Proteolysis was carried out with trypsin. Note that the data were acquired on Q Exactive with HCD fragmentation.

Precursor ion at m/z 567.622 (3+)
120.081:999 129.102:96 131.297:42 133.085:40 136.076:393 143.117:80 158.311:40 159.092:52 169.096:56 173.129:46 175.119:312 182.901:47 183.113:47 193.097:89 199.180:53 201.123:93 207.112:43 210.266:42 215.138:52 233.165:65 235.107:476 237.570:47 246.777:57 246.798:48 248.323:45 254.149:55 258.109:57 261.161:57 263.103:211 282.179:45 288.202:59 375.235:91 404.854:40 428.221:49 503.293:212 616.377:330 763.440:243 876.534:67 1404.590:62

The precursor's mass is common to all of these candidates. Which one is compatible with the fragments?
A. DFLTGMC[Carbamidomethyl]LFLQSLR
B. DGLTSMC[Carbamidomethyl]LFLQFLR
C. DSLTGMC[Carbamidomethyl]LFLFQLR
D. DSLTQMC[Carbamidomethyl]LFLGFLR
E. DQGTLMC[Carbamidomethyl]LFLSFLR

Candidate A: DFLTGMC[Carbamidomethyl]LFLQSLR. The b and y ion matches total 8 for A, 2 for B, 2 for C, 2 for D and 2 for E.

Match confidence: 99%
Interpreted peaks: 175.119: y1 | 288.202: y2 | 375.235: y3 | 503.293: y4 | 616.377: y5 | 763.440: y6 | 876.534: y7 | 263.103: b2 | 235.107: a2 | 173.129: internal SL-28 | 183.113: internal SL-18 | 201.123: internal SL | 215.138: internal LT | 233.165: internal FL-28 | 261.161: internal FL | 120.081: Imm-F